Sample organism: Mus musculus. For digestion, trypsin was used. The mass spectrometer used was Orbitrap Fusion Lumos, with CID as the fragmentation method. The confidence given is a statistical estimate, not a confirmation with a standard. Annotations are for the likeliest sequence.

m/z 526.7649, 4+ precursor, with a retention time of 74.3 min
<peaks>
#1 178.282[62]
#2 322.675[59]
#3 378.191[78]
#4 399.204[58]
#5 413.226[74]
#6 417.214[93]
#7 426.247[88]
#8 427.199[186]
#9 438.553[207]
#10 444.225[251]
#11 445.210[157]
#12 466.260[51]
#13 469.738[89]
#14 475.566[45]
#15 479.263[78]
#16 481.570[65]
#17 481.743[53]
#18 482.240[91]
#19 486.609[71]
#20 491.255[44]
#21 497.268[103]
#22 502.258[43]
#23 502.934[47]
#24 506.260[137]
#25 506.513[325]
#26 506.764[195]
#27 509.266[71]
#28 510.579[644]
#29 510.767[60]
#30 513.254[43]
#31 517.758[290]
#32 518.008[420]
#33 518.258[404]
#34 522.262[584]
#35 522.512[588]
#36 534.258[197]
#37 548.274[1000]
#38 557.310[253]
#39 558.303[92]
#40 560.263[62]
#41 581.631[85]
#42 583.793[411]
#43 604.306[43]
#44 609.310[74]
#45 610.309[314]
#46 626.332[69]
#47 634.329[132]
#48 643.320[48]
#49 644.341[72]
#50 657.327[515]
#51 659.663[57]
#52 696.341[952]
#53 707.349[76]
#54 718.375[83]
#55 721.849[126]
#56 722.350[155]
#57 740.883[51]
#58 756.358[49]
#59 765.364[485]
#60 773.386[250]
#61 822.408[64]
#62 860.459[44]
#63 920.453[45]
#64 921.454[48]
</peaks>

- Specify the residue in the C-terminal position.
  R (arginine).

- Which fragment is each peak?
  m/z 413.226: y3
m/z 560.263: y4
m/z 469.738: y7^2
m/z 534.258: y8^2
m/z 583.793: y9^2
m/z 657.327: y10^2
m/z 438.553: y10^3
m/z 721.849: y11^2
m/z 481.570: y11^3
m/z 765.364: y12^2
m/z 510.579: y12^3
m/z 548.274: y13^3
m/z 610.309: y15^3
m/z 502.258: y8-64^2
m/z 756.358: y12-18^2
m/z 444.225: b4-18
m/z 445.210: b4-17
m/z 557.310: b5-18
m/z 644.341: b6-18
m/z 773.386: b7-18
m/z 920.453: b8-18
m/z 643.320: b11-18^2
m/z 707.349: b12-18^2
m/z 510.767: precursor-64^4
m/z 522.262: precursor-18^4
m/z 522.512: precursor-17^4
m/z 722.350: y11^2 M+1
m/z 921.454: b8-18 M+1

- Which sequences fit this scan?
  QFSVISEFVEHQIM(+15.99)HTR
ID confidence: 99%

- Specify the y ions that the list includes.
  y3, y4, y7, y8, y9, y10, y11, y12, y13 and y15.

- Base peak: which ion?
  The identity of the m/z 548.274 peak is y13^3: the last 13 residues (ISEFVEHQIMHTR), charge 3+.

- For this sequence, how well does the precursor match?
  Using the theoretical m/z of 526.7625, one obtains an error of +4.6 ppm.

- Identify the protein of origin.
  Paternally-expressed gene 3 protein (Peg3, Q3URU2), residues 333 to 349.